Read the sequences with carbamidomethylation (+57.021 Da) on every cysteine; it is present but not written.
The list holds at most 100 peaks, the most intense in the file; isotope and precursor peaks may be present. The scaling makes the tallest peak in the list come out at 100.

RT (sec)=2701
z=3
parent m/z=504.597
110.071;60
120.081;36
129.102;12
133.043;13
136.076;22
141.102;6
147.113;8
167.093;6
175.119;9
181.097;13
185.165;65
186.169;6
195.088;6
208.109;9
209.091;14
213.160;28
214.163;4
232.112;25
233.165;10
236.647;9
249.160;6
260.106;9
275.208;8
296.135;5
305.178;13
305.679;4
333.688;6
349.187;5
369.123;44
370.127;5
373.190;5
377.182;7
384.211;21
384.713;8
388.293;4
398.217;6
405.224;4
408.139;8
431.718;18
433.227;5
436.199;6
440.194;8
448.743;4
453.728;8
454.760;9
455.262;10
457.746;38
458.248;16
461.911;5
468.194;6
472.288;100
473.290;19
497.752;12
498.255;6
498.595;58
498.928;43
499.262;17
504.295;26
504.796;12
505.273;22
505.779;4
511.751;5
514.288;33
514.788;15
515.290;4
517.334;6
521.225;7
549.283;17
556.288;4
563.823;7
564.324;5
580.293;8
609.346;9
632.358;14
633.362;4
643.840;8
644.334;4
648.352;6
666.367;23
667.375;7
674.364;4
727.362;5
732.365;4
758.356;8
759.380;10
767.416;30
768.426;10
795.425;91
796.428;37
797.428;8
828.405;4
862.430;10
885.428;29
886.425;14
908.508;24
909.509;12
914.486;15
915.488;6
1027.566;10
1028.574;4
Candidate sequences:
  QPCVLFTGHPSLR | confident
Mods: only the fixed ones
Chemical formula: C67H106N20O18S
Calculated monoisotopic mass: 1510.7715 Da
Explained intensity: 65%
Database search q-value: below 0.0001
Protein match: Integrator complex subunit 9 (Ints9, Q8K114)
Residues: 389-401
Taxon: Mus musculus
Neutral mass: 1510.769 Da
Residues whose order the peaks leave open: P10-L12
Assignments:
ion	m/z
immonium H	110.07
immonium F	120.08
immonium C(cam)	133.04
internal GH-CO	167.09
y1	175.12
internal VL-CO	185.17
internal VL-CO isotope	186.17
internal GH	195.09
b2-H2O	208.11
b2-NH3	209.09
internal VL	213.16
internal VL isotope	214.16
internal CV-CO	232.11
y4^2	236.65
internal CV	260.11
internal TGH	296.14
y5^2	305.18
y5^2 isotope	305.68
y6^2	333.69
b3-NH3	369.12
b3-NH3 isotope	370.13
internal CVL	373.19
y7^2	384.21
y7^2 isotope	384.71
y8-H2O^2	448.74
y4-NH3	455.26
y8^2	457.75
y8^2 isotope	458.25
y12^3	461.91
b4-NH3	468.19
y4	472.29
y4 isotope	473.29
precursor-H2O^3	498.60
precursor-H2O^3 isotope	498.93
precursor-H2O^3 2nd isotope	499.26
b9-H2O^2	511.75
y9^2	514.29
y9^2 isotope	514.79
y9^2 2nd isotope	515.29
y10^2	563.82
y10^2 isotope	564.32
b5-H2O	580.29
y5	609.35
y11^2	643.84
y6-H2O	648.35
y6	666.37
y6 isotope	667.38
b6-H2O	727.36
y7	767.42
b7-H2O	828.41
b8-H2O	885.43
b8-H2O isotope	886.43
y8	914.49
y8 isotope	915.49
y9	1027.57
y9 isotope	1028.57

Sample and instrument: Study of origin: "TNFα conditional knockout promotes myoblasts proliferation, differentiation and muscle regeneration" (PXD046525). The sample originates from Mus musculus. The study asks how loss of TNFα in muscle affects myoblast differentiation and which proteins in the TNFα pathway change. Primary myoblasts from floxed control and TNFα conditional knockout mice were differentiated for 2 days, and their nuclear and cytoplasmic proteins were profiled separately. The sample: material: primary myoblasts; genotype: floxed control (Tnf flox); time: 2 days differentiation; extract: nuclear protein fraction. Protein digestion was performed with trypsin. MS/MS on Orbitrap Exploris 480, fragmentation by HCD.